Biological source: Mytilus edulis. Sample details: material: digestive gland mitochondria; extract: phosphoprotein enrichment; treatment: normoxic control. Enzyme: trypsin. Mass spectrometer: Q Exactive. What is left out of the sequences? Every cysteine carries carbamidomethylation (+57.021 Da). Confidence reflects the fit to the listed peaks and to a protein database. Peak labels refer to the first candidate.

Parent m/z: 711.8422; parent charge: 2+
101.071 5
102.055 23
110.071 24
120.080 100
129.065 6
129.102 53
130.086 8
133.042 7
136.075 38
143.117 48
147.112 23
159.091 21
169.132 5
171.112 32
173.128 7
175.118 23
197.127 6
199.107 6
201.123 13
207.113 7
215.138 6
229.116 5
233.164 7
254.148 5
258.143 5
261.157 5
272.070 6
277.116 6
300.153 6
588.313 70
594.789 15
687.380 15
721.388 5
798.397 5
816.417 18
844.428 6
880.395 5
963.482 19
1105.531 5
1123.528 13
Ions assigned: 120.080 [F immonium]; 588.313 [y5]; 129.102 [y1-H2O]; 143.117 [a2]; 171.112 [b2]; 102.055 [E immonium]; 147.112 [y1]; 159.091 [W immonium]; 963.482 [y8]; 816.417 [y7]; 687.380 [y6]; 201.123 [int EV-CO]; 1123.528 [y9]; 130.086 [y1-NH3]; 133.042 [C(cam) immonium]; 197.127 [int VP]; 277.116 [int FE]; 199.107 [int PT]; 300.153 [b3]; 229.116 [int EV]; 169.132 [int VP-CO]
Candidate sequences:
- GLECFEVPTGWK (99%)
Modifications: only the fixed ones; Elemental formula: C65H95N15O19S; Calculated mass: 1421.6649 Da; Residues the ladder does not order: G1-L2, P8-W11